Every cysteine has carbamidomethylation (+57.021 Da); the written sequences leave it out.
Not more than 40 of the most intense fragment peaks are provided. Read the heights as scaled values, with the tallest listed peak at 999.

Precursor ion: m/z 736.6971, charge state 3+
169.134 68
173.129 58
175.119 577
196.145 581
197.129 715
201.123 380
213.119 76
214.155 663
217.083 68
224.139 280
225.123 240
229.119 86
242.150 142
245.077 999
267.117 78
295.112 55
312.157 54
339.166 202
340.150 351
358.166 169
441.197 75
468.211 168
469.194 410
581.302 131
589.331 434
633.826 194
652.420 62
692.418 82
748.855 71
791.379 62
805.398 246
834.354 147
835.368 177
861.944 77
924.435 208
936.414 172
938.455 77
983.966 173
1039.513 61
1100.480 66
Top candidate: QLDEIIDDARTFSDTIAER
Confidence: near certain
Intensity explained: 72%
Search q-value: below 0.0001
Stretches of unproven order: Q1-L2, D3-E4, A9-R10, S13-D14, T15-E18
Peak annotations: y1 = 175.12 | int. LD-CO = 201.12 | a2 = 214.16 | int. DT = 217.08 | b2-H2O = 224.14 | b2-NH3 = 225.12 | int. LD = 229.12 | b2 = 242.15 | int. DE = 245.08 | b3-H2O = 339.17 | b3-NH3 = 340.15 | y3-NH3 = 358.17 | b4-H2O = 468.21 | b4-NH3 = 469.19 | b5-H2O = 581.30 | y5 = 589.33 | y11++ = 633.83 | y13++ = 748.86 | y7 = 791.38 | y14++ = 805.40 | y15++ = 861.94 | b8-H2O = 924.44 | y8 = 938.46 | y17++ = 983.97 | y9 = 1039.51

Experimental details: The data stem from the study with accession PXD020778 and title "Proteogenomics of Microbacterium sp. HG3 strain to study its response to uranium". Organism(s): Microbacterium sp. The sample: strain: HG3. Proteolytic enzyme: trypsin. Spectrometer: Q Exactive HF.